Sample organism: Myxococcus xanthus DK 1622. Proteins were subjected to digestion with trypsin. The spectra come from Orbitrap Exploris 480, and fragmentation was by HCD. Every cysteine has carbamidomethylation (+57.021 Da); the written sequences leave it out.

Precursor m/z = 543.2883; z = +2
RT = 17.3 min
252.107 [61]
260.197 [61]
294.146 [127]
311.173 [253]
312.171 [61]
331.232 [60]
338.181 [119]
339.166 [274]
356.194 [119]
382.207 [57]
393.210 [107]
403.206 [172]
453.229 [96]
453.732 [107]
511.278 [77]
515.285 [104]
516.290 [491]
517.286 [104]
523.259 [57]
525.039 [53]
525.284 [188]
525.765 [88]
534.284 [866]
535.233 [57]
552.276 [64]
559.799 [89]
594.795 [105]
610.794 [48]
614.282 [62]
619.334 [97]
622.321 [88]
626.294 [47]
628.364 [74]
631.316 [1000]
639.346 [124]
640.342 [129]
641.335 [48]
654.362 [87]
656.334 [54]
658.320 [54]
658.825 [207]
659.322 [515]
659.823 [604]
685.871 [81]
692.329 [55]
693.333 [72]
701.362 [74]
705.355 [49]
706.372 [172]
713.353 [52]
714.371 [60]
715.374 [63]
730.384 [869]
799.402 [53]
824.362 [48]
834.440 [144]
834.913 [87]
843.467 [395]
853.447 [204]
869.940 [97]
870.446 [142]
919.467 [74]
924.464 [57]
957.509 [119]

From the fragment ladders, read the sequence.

Since the precursor at m/z 543.2883 has charge 2+, its neutral mass is 1084.562 Da.

Take water plus a proton (19.018) as the start and read the y series from the C-terminus:
y(n) 403.206: +384.188 = a stretch of undetermined residues
y(n) 516.290: +113.084 = L/I
y(n) 631.316: +115.026 = D
y(n) 730.384: +99.068 = V
y(n) 843.467: +113.083 = L/I
y(n) 957.509: +114.042 = N
From the last y ion to the whole peptide (MH+): 128.06 = Q

Combined: QNLVDL[gap 384.188]. These steps give only the mass of each gap. Any L could be I.

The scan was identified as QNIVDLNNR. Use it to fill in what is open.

NNR accounts for the 384.188 gap (calc. 384.187).
Peptide mass: 1084.563 Da (calculated).

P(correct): 99%
What each peak is: 338.181 b3-H2O; 339.166 b3-NH3; 356.194 b3; 403.206 y3; 516.290 y4; 534.284 precursor-H2O^2+; 552.276 b5-H2O; 614.282 y5-NH3; 631.316 y5; 713.353 y6-NH3; 730.384 y6; 843.467 y7; 957.509 y8